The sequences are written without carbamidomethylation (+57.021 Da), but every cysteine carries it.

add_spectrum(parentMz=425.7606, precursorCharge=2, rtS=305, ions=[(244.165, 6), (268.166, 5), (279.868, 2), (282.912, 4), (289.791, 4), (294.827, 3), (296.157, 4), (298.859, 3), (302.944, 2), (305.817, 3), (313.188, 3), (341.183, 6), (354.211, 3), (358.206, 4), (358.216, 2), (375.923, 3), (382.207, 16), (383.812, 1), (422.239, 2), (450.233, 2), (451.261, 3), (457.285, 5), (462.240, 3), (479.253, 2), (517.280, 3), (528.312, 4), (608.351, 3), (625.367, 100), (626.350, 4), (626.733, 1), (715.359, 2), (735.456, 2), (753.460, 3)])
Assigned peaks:
| m/z | ion |
|---|---|
| 244.165 | y(2) |
| 358.206 | y(3) |
| 528.312 | y(5) |
| 625.367 | y(6) |
| 313.188 | y(6)²⁺ |
| 753.460 | y(7) |
| 341.183 | y(3)-NH3 |
| 268.166 | PAV internal |
| 382.207 | PAVN internal |
Best hit: PKPAVNPK [confident, 99%]
Mass error: -0.7 ppm
Bond coverage: 5 of 7
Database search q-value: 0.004
From protein: Transcriptional regulator (BruAb1_0591, Q57EG5)
Protein positions: 63-70
Protein's organism: Brucella abortus
Residues the ladder does not order: A4-V5, P7-K8

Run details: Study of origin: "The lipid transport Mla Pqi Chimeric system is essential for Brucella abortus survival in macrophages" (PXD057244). The material is from Brucella abortus. Sample details: material: cell lysate; extract: Strep-tag affinity pull-down of MpcA (MagStrep XT beads). Enzyme: trypsin. Data were collected on timsTOF Pro.